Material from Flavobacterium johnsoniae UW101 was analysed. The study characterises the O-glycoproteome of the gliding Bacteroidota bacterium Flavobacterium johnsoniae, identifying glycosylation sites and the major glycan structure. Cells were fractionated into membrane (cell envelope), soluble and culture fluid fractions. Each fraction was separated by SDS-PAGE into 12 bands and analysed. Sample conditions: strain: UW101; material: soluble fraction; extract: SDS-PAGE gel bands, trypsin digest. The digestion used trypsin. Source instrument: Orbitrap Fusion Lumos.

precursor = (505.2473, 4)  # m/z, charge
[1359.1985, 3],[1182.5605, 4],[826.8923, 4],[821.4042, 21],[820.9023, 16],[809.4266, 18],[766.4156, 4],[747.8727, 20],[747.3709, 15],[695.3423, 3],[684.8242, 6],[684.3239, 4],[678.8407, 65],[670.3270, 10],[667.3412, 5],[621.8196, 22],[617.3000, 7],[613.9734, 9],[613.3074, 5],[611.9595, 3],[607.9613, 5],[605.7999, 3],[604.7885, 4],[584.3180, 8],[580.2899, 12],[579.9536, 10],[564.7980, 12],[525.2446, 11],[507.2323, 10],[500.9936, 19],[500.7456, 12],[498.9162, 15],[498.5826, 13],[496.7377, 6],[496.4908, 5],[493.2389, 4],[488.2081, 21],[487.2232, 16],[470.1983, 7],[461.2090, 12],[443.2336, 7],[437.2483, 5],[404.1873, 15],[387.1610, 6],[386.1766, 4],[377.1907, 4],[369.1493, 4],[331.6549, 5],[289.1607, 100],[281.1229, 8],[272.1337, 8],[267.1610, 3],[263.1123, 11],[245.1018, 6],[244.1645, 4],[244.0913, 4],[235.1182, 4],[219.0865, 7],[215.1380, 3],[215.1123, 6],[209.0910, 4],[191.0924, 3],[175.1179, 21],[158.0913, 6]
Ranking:
- [Acetyl]-HTPFHNNYRPQFYVR - highly likely, 85%
PTMs: acetylation on the N-terminus; Chemical formula: C94H128N28O23; Calculated monoisotopic mass: 2016.9707 Da; Mass error: -5.3 ppm; Share of listed intensity explained: 53%; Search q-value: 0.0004; From protein: Elongation factor Tu (tuf, A5FIJ9); Taxon: Flavobacterium johnsoniae; Neutral mass: 2016.960 Da; Residues whose order the peaks leave open: H1-T2, Y8-R9, P10-Q11, Y13-V14
Marked peaks:
175.1179 → y(1)
437.2483 → y(3)
584.3180 → y(4)
809.4266 → y(6)
564.7980 → y(8) 2+
621.8196 → y(9) 2+
678.8407 → y(10) 2+
747.3709 → y(11) 2+
498.5826 → y(11) 3+
820.9023 → y(12) 2+
579.9536 → y(13) 3+
281.1229 → b(2)
525.2446 → b(4)
331.6549 → b(5) 2+
158.0913 → y(1)-NH3
695.3423 → y(5)-NH3
613.3074 → y(9)-NH3 2+
670.3270 → y(10)-NH3 2+
263.1123 → b(2)-H2O
507.2323 → b(4)-H2O
500.7456 → p-H2O 4+
500.9936 → p-NH3 4+
498.9162 → y(11) 3+ 13C
580.2899 → y(13) 3+ 13C
747.8727 → y(11) 2+ 13C
821.4042 → y(12) 2+ 13C